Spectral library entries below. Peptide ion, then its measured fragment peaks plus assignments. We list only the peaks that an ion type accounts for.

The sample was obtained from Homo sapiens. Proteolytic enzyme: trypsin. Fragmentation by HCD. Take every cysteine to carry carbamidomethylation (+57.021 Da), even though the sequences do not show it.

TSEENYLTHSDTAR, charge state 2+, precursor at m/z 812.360
Mz 175.119 y 3799 label y1,
Mz 189.087 y 979 label b2,
Mz 300.118 y 1184 label b3-H2O,
Mz 462.230 y 2428 label y4,
Mz 549.260 y 3142 label y5,
Mz 686.319 y 6134 label y6,
Mz 787.371 y 10000 label y7,
Mz 900.452 y 7672 label y8,
Mz 1063.512 y 3172 label y9,
Mz 1160.522 y 1217 label y10-NH3,
Mz 1177.544 y 4110 label y10,
Mz 1306.590 y 964 label y11
Estimated confidence: 99%

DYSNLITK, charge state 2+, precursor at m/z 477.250
Mz 129.102 y 932 label y1-H2O,
Mz 130.086 y 412 label y1-NH3,
Mz 136.076 y 2629 label Imm-Y,
Mz 147.113 y 882 label y1,
Mz 202.082 y 1606 label int SN,
Mz 248.160 y 1677 label y2,
Mz 251.102 y 10000 label a2,
Mz 279.096 y 405 label b2,
Mz 315.166 y 2051 label int SNL,
Mz 361.244 y 480 label y3,
Mz 428.247 y 245 label int SNLI,
Mz 474.329 y 238 label y4,
Mz 588.374 y 364 label y5,
Mz 675.402 y 4958 label y6
Estimated confidence: 99%

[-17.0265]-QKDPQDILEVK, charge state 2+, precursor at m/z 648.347
Mz 101.072 y 1554 label Imm-Q,
Mz 102.056 y 1099 label Imm-E,
Mz 129.103 y 10000 label y1-H2O,
Mz 130.087 y 2556 label y1-NH3,
Mz 147.113 y 5547 label y1,
Mz 222.123 y 1375 label b2-H2O,
Mz 240.134 y 3464 label b2,
Mz 246.182 y 4226 label y2,
Mz 337.151 y 1287 label b3-H2O,
Mz 341.146 y 1665 label int DPQ,
Mz 355.162 y 6216 label b3,
Mz 357.214 y 1320 label y3-H2O,
Mz 375.224 y 833 label y3,
Mz 454.231 y 1003 label int PQDI,
Mz 471.273 y 2598 label y8++,
Mz 488.308 y 1576 label y4,
Mz 580.277 y 1100 label b5,
Mz 601.393 y 1165 label y5,
Mz 716.423 y 2026 label y6,
Mz 808.383 y 965 label b7,
Mz 941.531 y 4197 label y8,
Mz 1056.554 y 1301 label y9
Estimated confidence: 99%

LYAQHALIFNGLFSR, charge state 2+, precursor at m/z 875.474
Mz 101.071 y 1431 label Imm-Q,
Mz 110.071 y 5581 label Imm-H,
Mz 120.081 y 1470 label Imm-F,
Mz 136.075 y 3826 label Imm-Y,
Mz 158.092 y 332 label y1-NH3,
Mz 175.119 y 1769 label y1,
Mz 181.108 y 748 label int HA-CO,
Mz 185.128 y 336 label int AL,
Mz 200.103 y 378 label int AQ,
Mz 207.113 y 334 label int YA-CO,
Mz 209.103 y 2281 label int HA,
Mz 235.107 y 822 label int YA,
Mz 249.159 y 4495 label a2,
Mz 262.150 y 472 label y2,
Mz 266.124 y 699 label int QH,
Mz 277.154 y 4485 label b2,
Mz 285.155 y 336 label int NGL,
Mz 322.187 y 875 label int HAL,
Mz 337.161 y 2128 label int AQH,
Mz 348.191 y 1707 label b3,
Mz 363.165 y 502 label int YAQ,
Mz 392.192 y 558 label y3-NH3,
Mz 408.197 y 600 label int AQHA,
Mz 409.219 y 603 label y3,
Mz 435.272 y 398 label int HALI,
Mz 476.250 y 333 label b4,
Mz 569.318 y 404 label y10++,
Mz 579.323 y 759 label y5,
Mz 585.312 y 1536 label a5,
Mz 613.307 y 1113 label b5,
Mz 637.853 y 1066 label y11++,
Mz 656.352 y 699 label a6,
Mz 676.340 y 425 label y6-NH3,
Mz 684.346 y 1814 label b6,
Mz 692.877 y 421 label y12-H2O++,
Mz 693.367 y 1372 label y6,
Mz 797.430 y 634 label b7,
Mz 840.435 y 5508 label y7,
Mz 953.518 y 5112 label y8,
Mz 1066.603 y 7979 label y9,
Mz 1137.639 y 10000 label y10,
Mz 1274.697 y 4934 label y11,
Mz 1402.759 y 776 label y12,
Mz 1473.792 y 887 label y13
Estimated confidence: 99%